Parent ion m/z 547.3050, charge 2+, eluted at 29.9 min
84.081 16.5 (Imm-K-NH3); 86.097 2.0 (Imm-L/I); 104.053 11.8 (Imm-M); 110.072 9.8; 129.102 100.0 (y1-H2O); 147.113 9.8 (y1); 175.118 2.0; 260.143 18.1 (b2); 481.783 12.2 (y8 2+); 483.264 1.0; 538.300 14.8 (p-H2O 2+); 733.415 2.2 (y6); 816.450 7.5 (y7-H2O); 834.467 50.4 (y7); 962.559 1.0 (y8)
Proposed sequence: MKTTDRITK
Assignment confidence: very high, 99%
Modified residues: none; Elemental formula: C45H84N14O15S; Precursor error: -0.6 ppm; Matched intensity: 95%; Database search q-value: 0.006; Protein: Transcriptional regulator, Cro/CI family (PP_1549, Q88MM2); Organism: Pseudomonas putida; Measured neutral mass: 1092.595 Da; Order not fixed by the main ion series: T4-T8

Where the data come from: Material from Pseudomonas putida KT2440 was analysed. Sample details: strain: PaW85 (KT2440 isogenic); material: whole cells; genotype: truA deletion; medium: M9 glucose + casamino acids; time: mid-log phase. Proteins were proteolysed with trypsin. The mass spectrometer was LTQ Orbitrap XL.